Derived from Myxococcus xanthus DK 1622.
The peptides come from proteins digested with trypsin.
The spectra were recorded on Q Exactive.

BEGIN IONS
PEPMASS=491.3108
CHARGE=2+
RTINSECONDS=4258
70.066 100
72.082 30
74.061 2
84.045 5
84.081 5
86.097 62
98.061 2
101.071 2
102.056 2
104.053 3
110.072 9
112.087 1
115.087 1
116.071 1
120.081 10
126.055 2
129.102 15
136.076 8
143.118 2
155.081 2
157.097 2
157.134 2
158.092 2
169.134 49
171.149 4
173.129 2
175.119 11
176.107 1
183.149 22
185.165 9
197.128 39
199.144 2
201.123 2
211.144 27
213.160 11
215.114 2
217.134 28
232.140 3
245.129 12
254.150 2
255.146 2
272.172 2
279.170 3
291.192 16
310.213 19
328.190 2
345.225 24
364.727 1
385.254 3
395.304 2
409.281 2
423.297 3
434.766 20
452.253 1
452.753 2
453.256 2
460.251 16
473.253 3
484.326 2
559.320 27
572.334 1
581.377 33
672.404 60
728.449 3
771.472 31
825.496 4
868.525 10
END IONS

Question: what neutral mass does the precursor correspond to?
It comes to 980.607 Da, via (m/z − 1.00728) × 2.

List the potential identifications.
LPVLVDLGR, firm

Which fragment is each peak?
| m/z | ion |
|---|---|
| 175.119 | y1 |
| 232.140 | y2 |
| 345.225 | y3 |
| 460.251 | y4 |
| 559.320 | y5 |
| 672.404 | y6 |
| 771.472 | y7 |
| 868.525 | y8 |
| 434.766 | y8++ |
| 211.144 | b2 |
| 310.213 | b3 |
| 423.297 | b4 |
| 158.092 | y1-NH3 |
| 215.114 | y2-NH3 |
| 328.190 | y6-NH3++ |
| 183.149 | a2 |
| 395.304 | a4 |
| 169.134 | PV-CO internal |
| 185.165 | VL-CO internal |
| 197.128 | PV internal |
| 213.160 | VL internal |
| 409.281 | PVLV internal |
| 70.066 | P immonium |
| 72.082 | V immonium |
| 86.097 | L/I immonium |
| 112.087 | R-NH3 immonium |

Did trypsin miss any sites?
No site was missed.

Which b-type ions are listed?
b2, b3 and b4.

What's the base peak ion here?
m/z 70.066 = P immonium; the immonium ion of proline.

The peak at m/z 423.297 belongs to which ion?
Ion: b4. m/z: 423.297. Corresponds to the first 4 residues (LPVL), charge 1+.